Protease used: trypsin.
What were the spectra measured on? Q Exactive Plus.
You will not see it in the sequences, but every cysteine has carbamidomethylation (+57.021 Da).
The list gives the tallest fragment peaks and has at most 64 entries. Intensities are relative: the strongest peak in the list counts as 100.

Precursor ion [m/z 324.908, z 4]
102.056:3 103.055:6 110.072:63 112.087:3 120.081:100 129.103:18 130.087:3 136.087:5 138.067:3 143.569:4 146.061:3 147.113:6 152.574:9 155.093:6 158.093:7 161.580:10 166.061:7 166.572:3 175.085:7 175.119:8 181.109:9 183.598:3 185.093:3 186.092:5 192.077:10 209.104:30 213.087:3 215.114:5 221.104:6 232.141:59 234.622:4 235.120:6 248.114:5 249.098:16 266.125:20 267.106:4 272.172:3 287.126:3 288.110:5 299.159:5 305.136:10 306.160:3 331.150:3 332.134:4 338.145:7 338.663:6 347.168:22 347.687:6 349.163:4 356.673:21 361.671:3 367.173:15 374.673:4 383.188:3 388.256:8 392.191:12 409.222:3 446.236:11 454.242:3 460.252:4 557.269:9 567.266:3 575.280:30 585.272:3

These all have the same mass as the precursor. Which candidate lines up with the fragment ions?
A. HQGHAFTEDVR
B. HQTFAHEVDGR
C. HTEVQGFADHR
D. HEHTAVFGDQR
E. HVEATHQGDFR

B, namely HQTFAHEVDGR.

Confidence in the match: 0.99
Ions assigned: Imm-F (120.081) | Imm-H (110.072) | y2 (232.141) | internal AH (209.104) | y5 (575.280) | y3 (347.168) | y6²⁺ (356.673) | b2 (266.125) | b2-NH3 (249.098) | b3 (367.173) | y7²⁺ (392.191) | y4 (446.236) | y5-H2O (557.269) | internal AH-CO (181.109) | y1 (175.119) | b3-H2O²⁺ (175.085) | y1-NH3 (158.093) | internal AHE (338.145) | y2-NH3 (215.114) | b2-H2O (248.114) | b3-H2O (349.163) | y7-H2O²⁺ (383.188) | b6²⁺ (361.671) | Imm-R-NH3 (112.087) | Imm-E (102.056) | b5-H2O (567.266)